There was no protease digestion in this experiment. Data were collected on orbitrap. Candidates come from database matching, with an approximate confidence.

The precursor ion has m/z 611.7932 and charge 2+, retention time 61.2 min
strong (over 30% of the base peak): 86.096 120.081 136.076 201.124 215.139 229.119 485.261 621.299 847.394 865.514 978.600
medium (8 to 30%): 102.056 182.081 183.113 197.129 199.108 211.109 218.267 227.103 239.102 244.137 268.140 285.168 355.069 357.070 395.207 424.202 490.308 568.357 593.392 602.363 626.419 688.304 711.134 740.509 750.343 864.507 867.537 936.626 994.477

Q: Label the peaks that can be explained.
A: 102.056 = a(1), 120.081 = immonium F, 136.076 = immonium Y, 182.081 = y(1), 199.108 = internal PE-CO, 201.124 = a(2), 211.109 = b(2)-H2O, 227.103 = internal PE, 229.119 = b(2), 395.207 = y(3), 424.202 = y(7)^2, 621.299 = y(5), 750.343 = y(6), 847.394 = y(7)

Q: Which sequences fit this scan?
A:
#1 EVFPEPEGRY | 99%

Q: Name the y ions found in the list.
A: y1, y3, y5, y6 and y7.

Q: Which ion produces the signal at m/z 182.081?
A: Peak m/z 182.081 -> y(1): the last residue (Y), charge 1+.

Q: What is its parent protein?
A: Protein inturned (INTU, Q9ULD6), residues 580 to 589.